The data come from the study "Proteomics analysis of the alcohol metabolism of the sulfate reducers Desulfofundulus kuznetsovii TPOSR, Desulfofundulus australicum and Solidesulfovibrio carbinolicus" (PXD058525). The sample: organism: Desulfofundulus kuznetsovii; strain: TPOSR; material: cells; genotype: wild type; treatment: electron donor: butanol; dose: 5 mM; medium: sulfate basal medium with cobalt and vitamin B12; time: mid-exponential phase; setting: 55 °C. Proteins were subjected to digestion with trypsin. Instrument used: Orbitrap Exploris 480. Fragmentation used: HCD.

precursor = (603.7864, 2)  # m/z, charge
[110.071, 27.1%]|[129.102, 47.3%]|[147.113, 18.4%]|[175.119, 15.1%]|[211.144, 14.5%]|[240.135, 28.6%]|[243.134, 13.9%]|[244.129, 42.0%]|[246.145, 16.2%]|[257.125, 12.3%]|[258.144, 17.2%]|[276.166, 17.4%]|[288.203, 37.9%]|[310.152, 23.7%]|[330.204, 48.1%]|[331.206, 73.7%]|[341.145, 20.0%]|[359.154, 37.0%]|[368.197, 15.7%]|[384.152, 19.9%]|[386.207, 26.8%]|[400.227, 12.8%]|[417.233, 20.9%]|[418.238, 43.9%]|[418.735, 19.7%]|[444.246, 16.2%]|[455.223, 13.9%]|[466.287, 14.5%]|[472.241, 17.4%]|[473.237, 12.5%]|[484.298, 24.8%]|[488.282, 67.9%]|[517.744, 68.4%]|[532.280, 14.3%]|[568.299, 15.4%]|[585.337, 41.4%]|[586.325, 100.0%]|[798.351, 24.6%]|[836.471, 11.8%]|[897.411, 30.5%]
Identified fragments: Imm-H (110.071); y1-H2O (129.102); y1 (147.113); y2-H2O (258.144); b3 (310.152); y8²⁺ (517.744); y6 (798.351); y7 (897.411)
Peptide call: TAHVEYETEK
Confidence in the match: likely, 80%
Precursor neutral mass: 1205.558 Da